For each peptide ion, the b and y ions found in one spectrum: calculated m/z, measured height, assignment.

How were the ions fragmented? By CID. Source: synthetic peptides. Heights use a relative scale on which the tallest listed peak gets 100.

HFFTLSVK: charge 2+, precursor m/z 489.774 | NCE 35
m/z 147.113 I 3 = y(1), m/z 246.181 I 3 = y(2), m/z 267.129 I 1 = b(4)++, m/z 274.176 I 1 = y(5)++, m/z 285.135 I 51 = b(2)
m/z 323.671 I 1 = b(5)++, m/z 333.213 I 5 = y(3), m/z 367.187 I 1 = b(6)++, m/z 421.245 I 1 = y(7)++, m/z 432.203 I 3 = b(3)
m/z 446.297 I 3 = y(4), m/z 533.251 I 2 = b(4), m/z 547.345 I 10 = y(5), m/z 646.335 I 5 = b(5), m/z 694.413 I 100 = y(6)
m/z 733.367 I 8 = b(6), m/z 832.435 I 6 = b(7), m/z 841.482 I 60 = y(7)

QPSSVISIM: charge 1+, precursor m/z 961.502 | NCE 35
m/z 313.151 I 1 = b(3), m/z 350.174 I 1 = y(3), m/z 400.183 I 2 = b(4), m/z 463.258 I 10 = y(4), m/z 499.251 I 15 = b(5)
m/z 562.327 I 1 = y(5), m/z 612.335 I 43 = b(6), m/z 649.359 I 3 = y(6), m/z 699.367 I 33 = b(7), m/z 736.391 I 3 = y(7)
m/z 812.451 I 100 = b(8), m/z 833.444 I 8 = y(8)

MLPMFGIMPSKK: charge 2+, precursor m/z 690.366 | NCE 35
m/z 245.132 I 1 = b(2), m/z 275.208 I 1 = y(2), m/z 342.185 I 1 = b(3), m/z 352.212 I 1 = y(6)++, m/z 362.240 I 1 = y(3)
m/z 380.723 I 1 = y(7)++, m/z 454.257 I 1 = y(8)++, m/z 459.293 I 5 = y(4), m/z 473.225 I 1 = b(4), m/z 519.777 I 1 = y(9)++
m/z 568.304 I 100 = y(10)++, m/z 590.333 I 4 = y(5), m/z 617.313 I 1 = b(11)++, m/z 620.294 I 2 = b(5), m/z 624.846 I 3 = y(11)++
m/z 677.315 I 2 = b(6), m/z 703.417 I 1 = y(6), m/z 760.439 I 7 = y(7), m/z 790.399 I 1 = b(7), m/z 907.507 I 9 = y(8)
m/z 921.440 I 3 = b(8), m/z 1018.492 I 1 = b(9), m/z 1038.547 I 1 = y(9), m/z 1105.524 I 1 = b(10), m/z 1135.600 I 11 = y(10)
m/z 1233.619 I 1 = b(11), m/z 1248.684 I 1 = y(11)

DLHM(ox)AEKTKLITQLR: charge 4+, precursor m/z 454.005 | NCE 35
m/z 144.605 I 1 = y(2)++, m/z 175.119 I 2 = y(1), m/z 183.592 I 2 = b(3)++, m/z 208.634 I 1 = y(3)++, m/z 229.118 I 4 = b(2)
m/z 257.110 I 1 = b(4)++, m/z 259.158 I 1 = y(4)++, m/z 281.134 I 1 = b(7)+++, m/z 288.203 I 4 = y(2), m/z 291.196 I 1 = y(7)+++
m/z 292.628 I 1 = b(5)++, m/z 315.700 I 1 = y(5)++, m/z 357.150 I 1 = b(6)++, m/z 357.515 I 1 = b(9)+++, m/z 366.177 I 2 = b(3)
m/z 367.577 I 2 = y(9)+++, m/z 372.242 I 1 = y(6)++, m/z 395.210 I 2 = b(10)+++, m/z 410.591 I 2 = y(10)+++, m/z 416.262 I 11 = y(3)
m/z 421.197 I 8 = b(7)++, m/z 432.904 I 4 = b(11)+++, m/z 434.270 I 26 = y(11)+++, m/z 436.290 I 6 = y(7)++, m/z 466.587 I 1 = b(12)+++
m/z 483.282 I 1 = y(12)+++, m/z 486.814 I 2 = y(8)++, m/z 513.213 I 1 = b(4), m/z 517.309 I 20 = y(4), m/z 528.968 I 100 = y(13)+++
m/z 535.769 I 3 = b(9)++, m/z 546.968 I 2 = b(14)+++, m/z 550.861 I 3 = y(9)++, m/z 566.663 I 5 = y(14)+++, m/z 584.250 I 3 = b(5)
m/z 592.311 I 2 = b(10)++, m/z 615.382 I 1 = y(10)++, m/z 630.393 I 4 = y(5), m/z 648.853 I 1 = b(11)++, m/z 650.901 I 2 = y(11)++
m/z 699.376 I 1 = b(12)++, m/z 713.292 I 1 = b(6), m/z 724.419 I 2 = y(12)++, m/z 743.477 I 3 = y(6), m/z 763.406 I 1 = b(13)++
m/z 841.387 I 1 = b(7), m/z 849.490 I 1 = y(14)++, m/z 871.572 I 1 = y(7), m/z 942.435 I 1 = b(8), m/z 972.620 I 1 = y(8)
m/z 1070.530 I 1 = b(9), m/z 1100.715 I 1 = y(9)

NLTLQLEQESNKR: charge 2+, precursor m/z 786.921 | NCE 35
m/z 228.134 I 4 = b(2), m/z 303.214 I 4 = y(2), m/z 329.182 I 8 = b(3), m/z 381.199 I 1 = y(6)++, m/z 417.257 I 5 = y(3)
m/z 442.266 I 3 = b(4), m/z 445.720 I 1 = y(7)++, m/z 502.262 I 2 = y(8)++, m/z 504.289 I 29 = y(4), m/z 566.291 I 10 = y(9)++
m/z 570.325 I 7 = b(5), m/z 622.833 I 31 = y(10)++, m/z 633.331 I 25 = y(5), m/z 673.357 I 100 = y(11)++, m/z 683.409 I 10 = b(6)
m/z 729.899 I 18 = y(12)++, m/z 761.390 I 55 = y(6), m/z 812.451 I 7 = b(7), m/z 890.433 I 68 = y(7), m/z 940.510 I 3 = b(8)
m/z 1003.517 I 81 = y(8), m/z 1069.552 I 6 = b(9), m/z 1131.575 I 58 = y(9), m/z 1156.584 I 2 = b(10), m/z 1244.659 I 30 = y(10)
m/z 1270.627 I 1 = b(11), m/z 1345.707 I 21 = y(11), m/z 1398.722 I 3 = b(12)